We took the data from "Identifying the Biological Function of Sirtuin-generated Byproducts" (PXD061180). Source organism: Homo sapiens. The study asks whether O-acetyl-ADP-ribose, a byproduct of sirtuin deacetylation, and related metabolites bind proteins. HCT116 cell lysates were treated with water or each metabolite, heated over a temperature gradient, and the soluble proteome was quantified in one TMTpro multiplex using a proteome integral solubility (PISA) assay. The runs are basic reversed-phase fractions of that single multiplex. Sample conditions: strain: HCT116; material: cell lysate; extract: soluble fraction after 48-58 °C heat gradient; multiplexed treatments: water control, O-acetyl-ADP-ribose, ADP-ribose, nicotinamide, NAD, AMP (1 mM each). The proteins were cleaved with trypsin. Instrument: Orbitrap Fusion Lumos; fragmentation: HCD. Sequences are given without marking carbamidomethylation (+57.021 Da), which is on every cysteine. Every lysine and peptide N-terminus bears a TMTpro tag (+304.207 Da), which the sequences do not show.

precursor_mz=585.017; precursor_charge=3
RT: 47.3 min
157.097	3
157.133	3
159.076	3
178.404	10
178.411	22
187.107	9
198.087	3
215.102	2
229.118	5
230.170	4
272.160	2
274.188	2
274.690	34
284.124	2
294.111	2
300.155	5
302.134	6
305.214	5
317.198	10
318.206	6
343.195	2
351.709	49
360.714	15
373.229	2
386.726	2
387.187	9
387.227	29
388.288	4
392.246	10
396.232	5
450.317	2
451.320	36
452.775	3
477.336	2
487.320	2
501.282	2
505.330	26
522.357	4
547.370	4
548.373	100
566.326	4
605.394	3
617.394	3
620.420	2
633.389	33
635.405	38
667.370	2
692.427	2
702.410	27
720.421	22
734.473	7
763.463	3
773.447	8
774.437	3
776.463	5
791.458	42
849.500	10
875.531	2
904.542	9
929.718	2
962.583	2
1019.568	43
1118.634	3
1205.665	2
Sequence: SLQSALDVSPK - near certain, 99%
Theoretical neutral mass: 1752.0278 Da
Share of listed intensity explained: 72%
Neutral mass: 1752.029 Da
Order not shown by the fragments: none
Ions assigned:
ion	m/z
y2+	548.373
b7+	1019.568
b5+	791.458
y3+	635.405
y1+	451.320
y2++	274.690
b3+	633.389
b4-H2O+	702.410
b2+	505.330
b4+	720.421
b1+	392.246
y5+	849.500
b6+	904.542
VS internal	187.107
SALD internal	387.187
b5-H2O+	773.447
y4+	734.473
DVS internal	302.134
y3++	318.206
ALD internal	300.155
whole tag	305.214
LD internal	229.118
a5+	763.463
y3-H2O+	617.394
b8+	1118.634
b5-NH3+	774.437
a3+	605.394
SA internal	159.076
DV internal	215.102
b9+	1205.665
y6+	962.583
a4+	692.427
SAL internal	272.160
a2+	477.336
b2-H2O+	487.320
DVS-H2O internal	284.124